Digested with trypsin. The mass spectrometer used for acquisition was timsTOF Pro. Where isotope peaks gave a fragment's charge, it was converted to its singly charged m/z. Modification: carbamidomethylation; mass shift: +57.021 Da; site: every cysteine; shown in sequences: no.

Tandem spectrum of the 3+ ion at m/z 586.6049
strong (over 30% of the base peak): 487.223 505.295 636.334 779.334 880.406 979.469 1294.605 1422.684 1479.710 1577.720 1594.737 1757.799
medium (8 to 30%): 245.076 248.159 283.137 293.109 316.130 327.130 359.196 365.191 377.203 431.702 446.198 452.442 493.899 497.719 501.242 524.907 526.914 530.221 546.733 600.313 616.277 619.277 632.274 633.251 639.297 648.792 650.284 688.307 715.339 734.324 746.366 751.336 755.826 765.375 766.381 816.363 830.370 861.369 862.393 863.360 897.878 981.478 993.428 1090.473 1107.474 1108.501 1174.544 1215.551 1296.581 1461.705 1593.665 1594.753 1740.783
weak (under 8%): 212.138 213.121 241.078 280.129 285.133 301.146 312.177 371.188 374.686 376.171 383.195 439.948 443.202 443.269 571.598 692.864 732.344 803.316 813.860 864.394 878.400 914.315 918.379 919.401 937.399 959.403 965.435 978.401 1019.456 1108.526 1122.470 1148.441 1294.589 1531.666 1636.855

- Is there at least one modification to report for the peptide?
  Nope.

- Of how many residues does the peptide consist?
  Residues: 14.

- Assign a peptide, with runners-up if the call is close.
  1. YDGKWEVDEMKETK (firm, 99%)

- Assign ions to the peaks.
  248.16 is y2, 377.20 is y3, 505.30 is y4, 636.33 is y5, 765.38 is y6, 383.20 is y6^2+, 880.41 is y7, 979.47 is y8, 1108.53 is y9, 1294.61 is y10, 1422.68 is y11, 1479.71 is y12, 1594.74 is y13, 650.28 is b5, 779.33 is b6, 878.40 is b7, 993.43 is b8, 1122.47 is b9, 755.83 is b12^2+, 359.20 is y3-18, 374.69 is y6-17^2+, 862.39 is y7-18, 431.70 is y7-18^2+, 639.30 is y10-17^2+, 1461.71 is y12-18, 1577.72 is y13-17, 446.20 is b4-18, 632.27 is b5-18, 861.37 is b7-17, 1593.67 is b13-18, 751.34 is a6, 965.44 is a8, 1757.80 is p, 245.08 is internal-DE, 316.13 is internal-WE, 501.24 is internal-GKWE, 530.22 is internal-WEVD

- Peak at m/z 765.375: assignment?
  The signal at m/z 765.375 corresponds to y6, namely the last 6 residues (EMKETK), charge 1+.